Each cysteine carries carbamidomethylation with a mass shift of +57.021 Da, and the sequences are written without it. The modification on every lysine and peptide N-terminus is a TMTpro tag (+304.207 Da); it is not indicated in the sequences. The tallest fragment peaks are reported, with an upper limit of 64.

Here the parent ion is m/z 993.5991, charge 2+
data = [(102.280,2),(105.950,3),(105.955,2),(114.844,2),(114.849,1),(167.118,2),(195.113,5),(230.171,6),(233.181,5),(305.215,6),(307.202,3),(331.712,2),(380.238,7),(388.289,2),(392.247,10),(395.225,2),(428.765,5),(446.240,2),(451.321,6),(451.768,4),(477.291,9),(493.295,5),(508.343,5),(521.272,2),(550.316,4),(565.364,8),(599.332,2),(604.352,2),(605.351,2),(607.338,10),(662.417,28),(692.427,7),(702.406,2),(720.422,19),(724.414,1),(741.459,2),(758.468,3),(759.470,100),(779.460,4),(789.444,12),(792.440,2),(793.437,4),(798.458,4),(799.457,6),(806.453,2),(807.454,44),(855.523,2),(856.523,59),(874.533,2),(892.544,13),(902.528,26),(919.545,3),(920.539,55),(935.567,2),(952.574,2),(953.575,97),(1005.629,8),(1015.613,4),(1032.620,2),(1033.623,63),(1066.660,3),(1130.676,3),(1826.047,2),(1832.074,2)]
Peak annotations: y1 = 451.32, y2 = 508.34, y3 = 565.36, y4 = 662.42, y5 = 759.47, y6 = 856.52, y7 = 953.58, y7^2 = 477.29, y8 = 1066.66, b1 = 392.25, b2 = 493.30, b3 = 550.32, b4 = 607.34, b5 = 720.42, b6 = 807.45, b7 = 920.54, b8 = 1033.62, b9 = 1130.68, b5-18 = 702.41, b6-18 = 789.44, b7-18 = 902.53, b8-18 = 1015.61, a5 = 692.43, a6 = 779.46, a7 = 892.54, a8 = 1005.63, int. PP-28 = 167.12, int. PP = 195.11, int. PPPPG = 446.24, whole tag = 305.22
Proposed sequence: STGGLSLLPPPPGGK, probability 0.99
Calculated mass: 1985.1807 Da | Precursor mass error: +1.5 ppm | Cleavages seen: 14 of 14 | Protein match: Adaptin ear-binding coat-associated protein 2 (NECAP2, Q9NVZ3) | Taxon: Homo sapiens | Cleavage: one end was not made by the enzyme | Stretches of unproven order: none

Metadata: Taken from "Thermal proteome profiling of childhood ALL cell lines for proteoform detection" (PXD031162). Source species: Homo sapiens. Conditions of this sample: material: cells; health: childhood B cell precursor acute lymphoblastic leukemia; extract: soluble protein after heat treatment; fraction: 56. Peptides were generated by digestion with trypsin. Spectra were acquired by HCD fragmentation; the instrument was Q Exactive HF.